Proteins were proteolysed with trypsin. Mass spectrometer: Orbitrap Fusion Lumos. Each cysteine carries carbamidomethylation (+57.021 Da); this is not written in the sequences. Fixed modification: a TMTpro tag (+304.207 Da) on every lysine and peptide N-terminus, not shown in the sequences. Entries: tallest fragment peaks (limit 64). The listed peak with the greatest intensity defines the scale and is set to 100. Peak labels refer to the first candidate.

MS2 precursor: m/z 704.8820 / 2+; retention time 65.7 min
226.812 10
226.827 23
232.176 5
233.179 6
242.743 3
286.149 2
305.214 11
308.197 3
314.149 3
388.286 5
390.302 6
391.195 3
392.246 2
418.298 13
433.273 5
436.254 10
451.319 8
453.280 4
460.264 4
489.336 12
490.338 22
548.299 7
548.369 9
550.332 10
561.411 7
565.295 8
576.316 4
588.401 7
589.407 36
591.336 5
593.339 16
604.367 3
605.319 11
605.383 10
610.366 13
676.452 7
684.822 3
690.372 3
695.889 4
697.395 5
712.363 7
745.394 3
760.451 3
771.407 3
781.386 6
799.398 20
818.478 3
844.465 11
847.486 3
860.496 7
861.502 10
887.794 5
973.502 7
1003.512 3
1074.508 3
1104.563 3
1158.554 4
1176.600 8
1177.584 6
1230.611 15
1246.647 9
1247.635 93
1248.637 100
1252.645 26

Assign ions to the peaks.
  610.37 y5
  697.40 y6
  844.47 y7
  973.50 y8
  436.25 b1
  565.30 b2
  712.36 b3
  799.40 b4
  286.15 y2-NH3
  593.34 y5-NH3
  781.39 b4-H2O
  305.21 whole tag

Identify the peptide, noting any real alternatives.
1. MEFSPPLQR, 0.99